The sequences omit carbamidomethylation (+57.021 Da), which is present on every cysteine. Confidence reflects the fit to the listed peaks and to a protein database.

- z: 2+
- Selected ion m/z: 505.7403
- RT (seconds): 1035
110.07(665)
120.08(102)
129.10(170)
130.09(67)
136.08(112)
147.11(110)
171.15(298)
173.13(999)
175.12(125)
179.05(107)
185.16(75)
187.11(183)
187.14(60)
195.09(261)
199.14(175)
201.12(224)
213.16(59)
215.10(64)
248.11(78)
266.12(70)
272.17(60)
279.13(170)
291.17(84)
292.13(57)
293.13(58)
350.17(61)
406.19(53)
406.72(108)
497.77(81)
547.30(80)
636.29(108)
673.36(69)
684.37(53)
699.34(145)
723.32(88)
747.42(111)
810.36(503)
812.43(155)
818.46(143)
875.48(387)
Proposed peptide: SISSGFCPR
ID confidence: very strong, 99%
PTMs: only the fixed ones
Elemental formula: C42H67N13O14S
Theoretical neutral mass: 1009.4651 Da
Error: +0.9 ppm
Backbone bonds with an ion: 5 of 8
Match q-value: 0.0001
Order not fixed by the main ion series: S1-I2, G5-C7
Ions assigned:
* 120.08 = Imm-F
* 173.13 = a2
* 175.12 = y1
* 201.12 = b2
* 272.17 = y2
* 636.29 = y5
* 723.32 = y6
* 810.36 = y7

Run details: Derived from Arabidopsis thaliana. Experimental condition: material: anthers; time: flower stage 12-15; genotype: wild type; extract: anti-FLAG immunoprecipitation. Protease: trypsin. The fragmentation method was HCD, and the measurements were made on LTQ.